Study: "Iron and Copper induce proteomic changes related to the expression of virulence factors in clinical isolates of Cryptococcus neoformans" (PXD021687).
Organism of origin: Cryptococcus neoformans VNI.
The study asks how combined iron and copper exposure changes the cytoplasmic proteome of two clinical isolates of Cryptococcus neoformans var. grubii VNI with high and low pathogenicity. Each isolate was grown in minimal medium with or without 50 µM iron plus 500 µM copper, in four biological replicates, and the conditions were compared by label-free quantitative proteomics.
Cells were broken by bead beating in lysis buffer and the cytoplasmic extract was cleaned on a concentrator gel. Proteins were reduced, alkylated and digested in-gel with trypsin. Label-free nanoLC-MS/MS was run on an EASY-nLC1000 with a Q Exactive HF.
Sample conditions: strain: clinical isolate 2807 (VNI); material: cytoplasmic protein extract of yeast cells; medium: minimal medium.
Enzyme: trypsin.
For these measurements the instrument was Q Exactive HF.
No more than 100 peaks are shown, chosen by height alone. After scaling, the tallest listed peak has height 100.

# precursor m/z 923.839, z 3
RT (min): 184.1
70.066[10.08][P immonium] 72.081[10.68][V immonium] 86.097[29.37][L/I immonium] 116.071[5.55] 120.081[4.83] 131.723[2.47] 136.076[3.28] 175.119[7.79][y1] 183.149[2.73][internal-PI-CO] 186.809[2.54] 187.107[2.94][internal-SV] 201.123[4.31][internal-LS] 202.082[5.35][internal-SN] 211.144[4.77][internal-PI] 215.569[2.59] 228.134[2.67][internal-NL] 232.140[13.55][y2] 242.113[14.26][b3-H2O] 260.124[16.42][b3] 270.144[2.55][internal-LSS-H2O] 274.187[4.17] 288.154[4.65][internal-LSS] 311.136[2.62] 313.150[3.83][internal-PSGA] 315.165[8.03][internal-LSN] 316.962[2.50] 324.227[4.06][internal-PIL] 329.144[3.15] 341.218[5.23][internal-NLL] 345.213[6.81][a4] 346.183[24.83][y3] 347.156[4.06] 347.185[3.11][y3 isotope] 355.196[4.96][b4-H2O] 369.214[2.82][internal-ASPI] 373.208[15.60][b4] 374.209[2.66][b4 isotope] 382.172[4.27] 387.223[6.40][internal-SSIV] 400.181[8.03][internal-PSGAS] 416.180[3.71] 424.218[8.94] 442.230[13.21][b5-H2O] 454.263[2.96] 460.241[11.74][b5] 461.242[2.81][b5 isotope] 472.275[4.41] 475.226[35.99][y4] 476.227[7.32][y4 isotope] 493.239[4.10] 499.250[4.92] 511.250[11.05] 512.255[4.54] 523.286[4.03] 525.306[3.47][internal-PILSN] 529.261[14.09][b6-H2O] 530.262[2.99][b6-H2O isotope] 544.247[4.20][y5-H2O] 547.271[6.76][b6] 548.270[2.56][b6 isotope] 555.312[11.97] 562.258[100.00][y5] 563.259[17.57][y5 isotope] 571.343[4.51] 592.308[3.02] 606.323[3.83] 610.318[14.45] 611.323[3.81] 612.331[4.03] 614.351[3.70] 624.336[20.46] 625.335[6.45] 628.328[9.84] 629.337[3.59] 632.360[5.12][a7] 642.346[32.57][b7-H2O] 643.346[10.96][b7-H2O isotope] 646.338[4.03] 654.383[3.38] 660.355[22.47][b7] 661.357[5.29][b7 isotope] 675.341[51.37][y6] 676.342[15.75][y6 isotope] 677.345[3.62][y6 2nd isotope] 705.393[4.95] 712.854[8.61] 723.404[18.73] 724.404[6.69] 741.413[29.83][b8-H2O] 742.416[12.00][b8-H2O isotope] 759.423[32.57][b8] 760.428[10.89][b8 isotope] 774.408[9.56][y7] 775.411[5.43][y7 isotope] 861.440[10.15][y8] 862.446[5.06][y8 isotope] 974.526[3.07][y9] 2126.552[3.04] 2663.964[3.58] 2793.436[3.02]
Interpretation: STALSSIVPSGASPILSNLLSVLSENGR
Estimated confidence: firm
Mods: none | Monoisotopic mass: 2768.4920 Da | Intensity explained: 75% | Bond coverage: 15 of 27 | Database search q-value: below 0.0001 | Protein: ATP synthase subunit 5, mitochondrial (CNAG_01204, J9VQS6) | Neutral mass: 2768.495 Da | Order not shown by the fragments: S1-A3, P9-L19